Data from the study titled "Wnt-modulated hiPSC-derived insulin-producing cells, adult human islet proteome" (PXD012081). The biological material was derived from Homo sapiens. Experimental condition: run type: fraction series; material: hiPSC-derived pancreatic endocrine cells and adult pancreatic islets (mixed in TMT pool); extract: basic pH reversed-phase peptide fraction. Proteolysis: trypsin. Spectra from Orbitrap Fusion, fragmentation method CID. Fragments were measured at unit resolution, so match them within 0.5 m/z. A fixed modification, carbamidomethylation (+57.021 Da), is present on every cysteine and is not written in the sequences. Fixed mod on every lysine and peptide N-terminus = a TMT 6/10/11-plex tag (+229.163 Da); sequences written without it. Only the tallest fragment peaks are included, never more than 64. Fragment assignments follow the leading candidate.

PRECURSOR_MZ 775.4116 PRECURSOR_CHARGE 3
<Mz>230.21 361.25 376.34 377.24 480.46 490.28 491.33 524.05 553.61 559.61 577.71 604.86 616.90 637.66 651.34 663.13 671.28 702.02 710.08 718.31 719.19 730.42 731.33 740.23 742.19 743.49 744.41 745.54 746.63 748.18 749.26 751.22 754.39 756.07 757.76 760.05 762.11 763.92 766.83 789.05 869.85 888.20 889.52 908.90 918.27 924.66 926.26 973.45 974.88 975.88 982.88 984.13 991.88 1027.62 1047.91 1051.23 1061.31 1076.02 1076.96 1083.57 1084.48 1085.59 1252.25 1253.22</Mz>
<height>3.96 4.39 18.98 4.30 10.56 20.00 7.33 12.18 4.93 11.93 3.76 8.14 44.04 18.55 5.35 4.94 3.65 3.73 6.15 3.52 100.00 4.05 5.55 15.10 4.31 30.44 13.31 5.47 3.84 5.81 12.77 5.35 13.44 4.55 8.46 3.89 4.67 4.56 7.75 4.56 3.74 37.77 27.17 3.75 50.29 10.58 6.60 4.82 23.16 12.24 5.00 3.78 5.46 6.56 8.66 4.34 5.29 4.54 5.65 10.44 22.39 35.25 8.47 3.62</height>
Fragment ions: y8++ = 719.19, y11++ = 918.27, b5 = 888.20, b12++ = 974.88, b2 = 490.28, y1 = 376.34, y7++ = 637.66, y5++ = 553.61, b9++ = 789.05, b1 = 361.25, y1 iso1 = 377.24, y4-H2O = 730.42
Leading candidate: MEPWDYPAKQEDK
Chance of being right: 0.99
Mods: only the fixed ones
Formula: C97[13C]12H165N20[15N]3O30S
Calculated monoisotopic mass: 2323.2127 Da
Precursor error: +0.1 ppm
Backbone bonds with an ion: 7 of 12
Protein match: Small ribosomal subunit protein mS34 (MRPS34, P82930)
Organism: Homo sapiens
Neutral mass: 2323.213 Da
Residues whose order the peaks leave open: P3-D5, P7-A8, Q10-D12